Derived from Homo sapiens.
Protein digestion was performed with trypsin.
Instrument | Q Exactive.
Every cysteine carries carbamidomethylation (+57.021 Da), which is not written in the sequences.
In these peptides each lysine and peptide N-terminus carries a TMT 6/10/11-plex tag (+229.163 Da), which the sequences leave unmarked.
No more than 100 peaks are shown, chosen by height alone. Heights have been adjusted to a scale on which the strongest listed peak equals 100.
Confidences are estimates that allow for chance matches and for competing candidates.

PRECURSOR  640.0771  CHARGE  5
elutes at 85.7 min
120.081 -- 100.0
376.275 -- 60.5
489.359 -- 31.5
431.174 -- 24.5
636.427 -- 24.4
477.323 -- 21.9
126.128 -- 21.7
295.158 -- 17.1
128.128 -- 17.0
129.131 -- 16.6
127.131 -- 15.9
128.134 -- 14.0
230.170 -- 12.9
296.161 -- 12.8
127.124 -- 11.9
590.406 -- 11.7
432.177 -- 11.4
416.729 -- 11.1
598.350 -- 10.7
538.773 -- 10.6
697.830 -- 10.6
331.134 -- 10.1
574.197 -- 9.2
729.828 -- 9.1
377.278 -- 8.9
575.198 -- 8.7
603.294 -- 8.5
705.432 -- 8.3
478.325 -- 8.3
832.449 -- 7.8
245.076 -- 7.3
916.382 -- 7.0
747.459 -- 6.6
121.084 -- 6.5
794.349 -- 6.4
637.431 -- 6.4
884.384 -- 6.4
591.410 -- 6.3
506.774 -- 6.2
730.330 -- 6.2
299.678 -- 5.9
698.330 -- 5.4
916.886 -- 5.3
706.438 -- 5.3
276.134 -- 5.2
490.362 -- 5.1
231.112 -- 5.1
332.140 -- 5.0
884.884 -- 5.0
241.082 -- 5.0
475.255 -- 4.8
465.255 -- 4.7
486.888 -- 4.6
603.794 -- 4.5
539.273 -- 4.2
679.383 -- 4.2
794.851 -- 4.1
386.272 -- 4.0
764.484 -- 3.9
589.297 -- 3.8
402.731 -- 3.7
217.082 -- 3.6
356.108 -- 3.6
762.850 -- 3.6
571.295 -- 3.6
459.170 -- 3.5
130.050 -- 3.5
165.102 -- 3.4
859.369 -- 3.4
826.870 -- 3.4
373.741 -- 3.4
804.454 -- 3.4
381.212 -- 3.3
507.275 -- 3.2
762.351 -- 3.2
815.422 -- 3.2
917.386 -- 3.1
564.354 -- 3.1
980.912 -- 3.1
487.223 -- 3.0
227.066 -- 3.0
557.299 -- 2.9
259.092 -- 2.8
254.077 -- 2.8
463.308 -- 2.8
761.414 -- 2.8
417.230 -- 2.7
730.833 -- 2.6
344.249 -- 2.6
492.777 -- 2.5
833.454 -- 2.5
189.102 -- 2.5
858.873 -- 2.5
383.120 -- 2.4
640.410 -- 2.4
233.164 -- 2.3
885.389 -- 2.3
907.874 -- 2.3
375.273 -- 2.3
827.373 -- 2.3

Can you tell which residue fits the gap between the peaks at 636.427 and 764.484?
The gap comes to 128.057. The residue that fits is glutamine (Q), residue mass 128.059.

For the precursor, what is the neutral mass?
3195.349 Da, which is the difference m/z − 1.00728 multiplied by 5.

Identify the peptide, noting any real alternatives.
RPDYAPM[+15.9949]ES[+79.9663]S[+79.9663]DEEDEEFQFIK (prob. 0.99)

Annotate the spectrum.
376.275 -> y1, 489.359 -> y2, 636.427 -> y3, 764.484 -> y4, 386.272 -> b1, 598.350 -> b3, 299.678 -> b3^2, 761.414 -> b4, 381.212 -> b4^2, 832.449 -> b5, 416.729 -> b5^2, 465.255 -> b6^2, 538.773 -> b7^2, 603.294 -> b8^2, 747.459 -> y4-17, 815.422 -> b5-17, 804.454 -> a5, 217.082 -> DE-28 internal, 227.066 -> DE-18 internal, 241.082 -> EE-18 internal, 245.076 -> DE internal, 259.092 -> EE internal, 276.134 -> FQ internal, 120.081 -> imm F, 230.170 -> whole tag, 126.128 -> tag reporter, 127.124 -> tag reporter, 127.131 -> tag reporter, 128.128 -> tag reporter, 128.134 -> tag reporter, 129.131 -> tag reporter, 121.084 -> imm F iso1, 377.278 -> y1 iso1, 417.230 -> b5^2 iso1, 490.362 -> y2 iso1, 539.273 -> b7^2 iso1, 603.794 -> b8^2 iso1, 637.431 -> y3 iso1, 833.454 -> b5 iso1

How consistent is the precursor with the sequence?
The expected m/z is 640.0760, making the error +1.6 ppm.

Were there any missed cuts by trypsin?
None present.